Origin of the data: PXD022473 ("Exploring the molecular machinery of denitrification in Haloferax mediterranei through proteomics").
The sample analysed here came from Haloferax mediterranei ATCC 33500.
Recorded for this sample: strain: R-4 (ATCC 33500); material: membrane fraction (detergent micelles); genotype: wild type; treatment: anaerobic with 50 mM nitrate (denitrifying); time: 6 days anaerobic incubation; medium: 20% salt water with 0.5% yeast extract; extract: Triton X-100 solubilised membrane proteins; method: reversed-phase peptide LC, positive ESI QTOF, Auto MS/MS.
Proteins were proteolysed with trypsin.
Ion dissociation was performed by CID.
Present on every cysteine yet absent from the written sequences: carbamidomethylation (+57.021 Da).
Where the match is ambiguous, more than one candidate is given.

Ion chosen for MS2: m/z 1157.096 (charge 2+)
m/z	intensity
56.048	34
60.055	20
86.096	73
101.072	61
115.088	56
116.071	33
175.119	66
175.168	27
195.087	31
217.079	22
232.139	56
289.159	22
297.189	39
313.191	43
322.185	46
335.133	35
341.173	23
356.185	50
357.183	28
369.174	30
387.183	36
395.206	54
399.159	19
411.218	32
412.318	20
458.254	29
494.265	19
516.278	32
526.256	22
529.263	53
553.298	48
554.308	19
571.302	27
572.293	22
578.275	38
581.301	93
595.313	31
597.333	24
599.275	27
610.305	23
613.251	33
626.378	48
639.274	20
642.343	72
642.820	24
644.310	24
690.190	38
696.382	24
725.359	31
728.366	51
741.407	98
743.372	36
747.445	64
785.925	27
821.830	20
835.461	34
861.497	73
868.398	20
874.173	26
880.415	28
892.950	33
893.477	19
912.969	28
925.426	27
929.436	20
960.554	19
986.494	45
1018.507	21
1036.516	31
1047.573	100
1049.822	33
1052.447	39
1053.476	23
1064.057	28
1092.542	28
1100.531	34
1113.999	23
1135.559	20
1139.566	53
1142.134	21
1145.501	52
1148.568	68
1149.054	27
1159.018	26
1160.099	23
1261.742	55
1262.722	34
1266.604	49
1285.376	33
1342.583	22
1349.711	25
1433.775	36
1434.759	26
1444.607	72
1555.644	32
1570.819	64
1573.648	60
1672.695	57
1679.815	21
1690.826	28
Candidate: IQTDADVHGDTISVNLQALFR
Reliability: very strong
Formula: C100H161N29O34; Intensity explained: 26%; Cleavages seen: 13 of 20; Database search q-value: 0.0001; Organism: Haloferax mediterranei; Measured neutral mass: 2312.177 Da; Residues whose order the peaks leave open: I1-Q2, T3-A5, G9-D10, T11-I12, Q17-L19
Peak labels: 175.119 -> y1 +R; 322.185 -> y2 +F; 747.445 -> y6; 861.497 -> y7 +N; 960.554 -> y8 +V; 1261.742 -> y11 +TIS; 1433.775 -> y13 +GD; 1570.819 -> y14 +H; 785.925 -> y14^2; 835.461 -> y15^2 +V; 892.950 -> y16^2 +D; 1036.516 -> y19^2 +TDA; 529.263 -> b5; 880.415 -> b8 +DVH; 1052.447 -> b10 +GD; 1266.604 -> b12 +TI; 1679.815 -> b16; 725.359 -> b7-H2O; 1148.568 -> p-NH3^2; 86.096 -> immonium L/I; 101.072 -> immonium Q